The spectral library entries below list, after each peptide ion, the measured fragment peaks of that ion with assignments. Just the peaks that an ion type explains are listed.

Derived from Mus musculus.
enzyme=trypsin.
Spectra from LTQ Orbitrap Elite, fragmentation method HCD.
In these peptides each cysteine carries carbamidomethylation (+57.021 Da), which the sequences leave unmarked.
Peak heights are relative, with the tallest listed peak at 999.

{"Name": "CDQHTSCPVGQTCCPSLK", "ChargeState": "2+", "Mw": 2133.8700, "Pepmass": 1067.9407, "mass_to_charge": [404.123,444.281,513.186,541.181,642.228,764.339,865.389,866.385,871.279,889.291,1050.463,1058.931,1059.431,1085.410,1246.589,1406.623,1493.644,1594.707], "intensity": [301,999,374,452,496,226,324,331,317,407,725,222,550,319,882,234,418,285], "label": ["b3+","y4+","a4+","b4+","b5+","y6+","y7+","y15++","b7-H2O+","b7+","y9+","precursor-H2O++","precursor-NH3++","b9+","y11+","y12+","y13+","y14+"]}
Probability correct: 0.99

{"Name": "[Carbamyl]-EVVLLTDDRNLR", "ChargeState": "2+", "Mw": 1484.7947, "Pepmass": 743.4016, "mass_to_charge": [173.055,175.119,272.123,371.191,484.274,657.379,734.890,872.419,985.503,1098.587], "intensity": [576,552,999,795,262,320,877,297,329,260], "label": ["b1+","y1+","b2+","b3+","b4+","y11++","precursor-NH3++","y7-NH3+","y8-NH3+","y9-NH3+"]}
Probability correct: 0.90